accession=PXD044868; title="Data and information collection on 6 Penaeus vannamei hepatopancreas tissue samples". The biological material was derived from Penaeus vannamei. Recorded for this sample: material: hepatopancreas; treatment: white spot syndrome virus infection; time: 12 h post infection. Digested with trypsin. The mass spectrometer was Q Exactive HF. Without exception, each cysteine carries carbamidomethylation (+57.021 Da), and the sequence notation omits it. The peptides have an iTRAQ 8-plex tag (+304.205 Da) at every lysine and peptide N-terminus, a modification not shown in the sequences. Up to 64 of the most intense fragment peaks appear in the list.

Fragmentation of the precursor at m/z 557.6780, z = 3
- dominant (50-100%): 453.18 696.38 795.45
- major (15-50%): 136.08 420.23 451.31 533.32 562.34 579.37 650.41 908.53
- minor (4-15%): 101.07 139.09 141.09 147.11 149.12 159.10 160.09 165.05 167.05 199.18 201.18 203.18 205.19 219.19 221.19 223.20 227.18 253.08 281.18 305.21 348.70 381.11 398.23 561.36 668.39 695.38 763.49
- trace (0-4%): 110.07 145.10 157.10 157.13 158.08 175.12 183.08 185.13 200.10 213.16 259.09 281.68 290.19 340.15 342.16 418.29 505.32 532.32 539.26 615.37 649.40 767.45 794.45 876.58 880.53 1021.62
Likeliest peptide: DLYVLLAQK (confident, 99%)
Formula: C64[13C]14H131N17[15N]2O20
Calculated mass: 1670.0228 Da
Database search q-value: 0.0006
Order taken from the database: none
Interpreted peaks:
101.07 immonium Q
136.08 immonium Y
157.13 internal LA-CO
185.13 internal LA
199.18 internal LL-CO
200.10 internal AQ
213.16 internal VL
227.18 internal LL
281.68 y2-NH3^2
290.19 y2^2
420.23 b1
451.31 y1
505.32 a2
533.32 b2
561.36 y2-H2O
562.34 y2-NH3
579.37 y2
650.41 y3
668.39 a3
696.38 b3
763.49 y4
767.45 a4
795.45 b4
876.58 y5
880.53 a5
908.53 b5
1021.62 b6